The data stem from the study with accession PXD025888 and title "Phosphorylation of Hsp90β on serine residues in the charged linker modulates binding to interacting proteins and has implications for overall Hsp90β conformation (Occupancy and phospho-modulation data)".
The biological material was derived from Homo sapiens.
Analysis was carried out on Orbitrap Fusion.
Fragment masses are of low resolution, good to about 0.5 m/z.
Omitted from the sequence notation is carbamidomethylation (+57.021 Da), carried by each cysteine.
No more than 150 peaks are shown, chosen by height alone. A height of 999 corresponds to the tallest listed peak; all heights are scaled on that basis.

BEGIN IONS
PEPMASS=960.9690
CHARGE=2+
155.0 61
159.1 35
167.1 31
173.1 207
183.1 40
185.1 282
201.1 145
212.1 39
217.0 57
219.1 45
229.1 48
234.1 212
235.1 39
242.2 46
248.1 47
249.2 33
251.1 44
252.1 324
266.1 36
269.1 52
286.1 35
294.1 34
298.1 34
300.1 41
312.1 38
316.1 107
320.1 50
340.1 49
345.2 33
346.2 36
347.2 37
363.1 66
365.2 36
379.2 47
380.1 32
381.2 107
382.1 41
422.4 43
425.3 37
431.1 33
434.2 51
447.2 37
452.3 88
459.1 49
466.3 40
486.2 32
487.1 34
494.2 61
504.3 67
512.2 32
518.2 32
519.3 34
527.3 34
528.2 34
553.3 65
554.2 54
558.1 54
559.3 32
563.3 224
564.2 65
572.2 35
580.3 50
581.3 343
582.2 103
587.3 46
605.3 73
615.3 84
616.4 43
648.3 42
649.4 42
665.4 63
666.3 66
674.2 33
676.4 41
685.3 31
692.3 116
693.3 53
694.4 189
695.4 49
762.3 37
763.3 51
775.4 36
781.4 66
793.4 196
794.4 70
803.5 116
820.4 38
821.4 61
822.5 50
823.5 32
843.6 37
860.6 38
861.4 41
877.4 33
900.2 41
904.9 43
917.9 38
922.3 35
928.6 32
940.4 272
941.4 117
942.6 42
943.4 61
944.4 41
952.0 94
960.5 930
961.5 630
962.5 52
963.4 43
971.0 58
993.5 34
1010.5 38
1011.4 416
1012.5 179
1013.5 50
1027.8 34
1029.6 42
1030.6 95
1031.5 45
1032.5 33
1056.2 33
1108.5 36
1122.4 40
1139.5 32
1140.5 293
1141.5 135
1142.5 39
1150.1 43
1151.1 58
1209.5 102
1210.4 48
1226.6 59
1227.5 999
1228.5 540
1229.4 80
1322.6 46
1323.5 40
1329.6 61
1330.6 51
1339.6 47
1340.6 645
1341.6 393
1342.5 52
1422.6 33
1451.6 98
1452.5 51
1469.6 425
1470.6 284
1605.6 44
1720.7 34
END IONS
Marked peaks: 167.1 -> y1-H2O | 173.1 -> a2 | 183.1 -> b2-H2O | 185.1 -> y1 | 201.1 -> b2 | 298.1 -> b3-H2O | 300.1 -> y2 | 316.1 -> b3 | 434.2 -> b4-H2O | 447.2 -> y3 | 452.3 -> b4 | 486.2 -> y4-H2O | 504.3 -> y4 | 553.3 -> a5 | 563.3 -> b5-H2O | 581.3 -> b5 | 582.2 -> b5 isotope | 587.3 -> y5-H2O | 605.3 -> y5 | 615.3 -> b11^2 | 666.3 -> a6 | 676.4 -> b6-H2O | 692.3 -> y6 | 693.3 -> y6 isotope | 694.4 -> b6 | 695.4 -> b6 isotope | 763.3 -> b7-H2O | 775.4 -> y7-H2O | 781.4 -> b7 | 793.4 -> y7 | 794.4 -> y7 isotope | 803.5 -> y14^2 | 940.4 -> y8 | 941.4 -> y8 isotope | 952.0 -> parent-H2O^2 | 993.5 -> y9-H2O | 1011.4 -> y9 | 1012.5 -> y9 isotope | 1140.5 -> y10 | 1141.5 -> y10 isotope | 1209.5 -> y11-H2O | 1227.5 -> y11 | 1228.5 -> y11 isotope | 1322.6 -> y12-H2O | 1340.6 -> y12 | 1341.6 -> y12 isotope | 1451.6 -> y13-H2O | 1469.6 -> y13 | 1470.6 -> y13 isotope
Assignment: SLDK[+8.0142]EISEAFTSTGFDR[+10.0083]
Conf.: confident, 99%
Runners-up: nothing close
Precursor mass error: +0.2 ppm; Matched intensity: 56%; Species: Homo sapiens; Measured neutral mass: 1919.923 Da